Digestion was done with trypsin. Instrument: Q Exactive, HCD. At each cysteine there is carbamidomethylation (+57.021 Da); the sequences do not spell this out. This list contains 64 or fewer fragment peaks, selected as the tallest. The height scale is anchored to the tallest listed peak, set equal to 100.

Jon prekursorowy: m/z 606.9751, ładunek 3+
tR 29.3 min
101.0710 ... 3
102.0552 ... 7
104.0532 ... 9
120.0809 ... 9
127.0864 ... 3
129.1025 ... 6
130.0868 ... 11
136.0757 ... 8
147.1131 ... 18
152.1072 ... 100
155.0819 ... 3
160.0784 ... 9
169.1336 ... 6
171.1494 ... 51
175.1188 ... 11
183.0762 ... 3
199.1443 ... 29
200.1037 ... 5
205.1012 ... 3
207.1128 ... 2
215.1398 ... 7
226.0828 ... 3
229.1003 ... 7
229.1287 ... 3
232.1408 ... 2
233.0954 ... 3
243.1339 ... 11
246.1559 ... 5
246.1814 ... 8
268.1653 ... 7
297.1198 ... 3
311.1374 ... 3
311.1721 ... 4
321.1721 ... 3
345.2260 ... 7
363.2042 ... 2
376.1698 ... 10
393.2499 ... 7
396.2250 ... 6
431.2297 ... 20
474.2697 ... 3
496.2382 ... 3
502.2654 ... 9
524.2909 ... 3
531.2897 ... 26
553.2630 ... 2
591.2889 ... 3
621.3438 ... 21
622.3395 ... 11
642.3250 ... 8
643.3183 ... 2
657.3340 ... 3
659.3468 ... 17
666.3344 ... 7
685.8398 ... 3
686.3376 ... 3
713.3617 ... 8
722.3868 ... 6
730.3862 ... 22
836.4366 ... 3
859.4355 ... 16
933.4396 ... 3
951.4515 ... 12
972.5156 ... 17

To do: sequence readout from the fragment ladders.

The 3+ precursor ion, m/z 606.9751, has neutral mass 1817.903 Da.

y series, read from the C-terminus, beginning at water plus a proton (19.018):
y1 147.1131: +128.0953 = K
y2 246.1814: +99.0683 = V
y3 393.2499: +147.0685 = F
y4 524.2909: +131.0410 = M
y5 621.3438: +97.0529 = P
y6 722.3868: +101.0430 = T
y7 836.4366: +114.0498 = N
y8 951.4515: +115.0149 = D
Mass difference, last y ion to MH+: 867.46 = residues not identified by this step

b ladder, read from the N-terminal end, beginning with a proton (1.007):
b2 199.1443: +198.1370 = tentatively V + V
b4 431.2297: +232.0854 = a mass that would fit M + T

Across the two ladders, b 431.2297 to the complement of y 951.4515: 437.24 = residues not identified by this step

Combined: [198.1370 Da][232.0854 Da][437.24 Da]DNTPMFVK. These steps give only the mass of each gap.

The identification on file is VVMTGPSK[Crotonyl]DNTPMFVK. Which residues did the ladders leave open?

VV accounts for the 198.1370 gap (calc. 198.137).
MT accounts for the 232.0854 gap (calc. 232.088).
GPSK[Crotonyl] accounts for the 437.24 gap (calc. 437.227).
Its calculated mass is 1817.906 Da, and the precursor gives 1817.903.

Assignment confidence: high
Peaks accounted for:
  104.0532 immonium M
  120.0809 immonium F
  129.1025 y1-H2O
  130.0868 y1-NH3
  147.1131 y1
  171.1494 a2
  199.1443 b2
  246.1814 y2
  311.1721 y5++
  376.1698 int. PMF
  393.2499 y3
  431.2297 b4
  496.2382 int. PSK[Crotonyl]D
  524.2909 y4
  621.3438 y5
  657.3340 y11-H2O++
  666.3344 y11++
  685.8398 y12-H2O++
  686.3376 y12-NH3++
  722.3868 y6
  836.4366 y7
  933.4396 y8-H2O
  951.4515 y8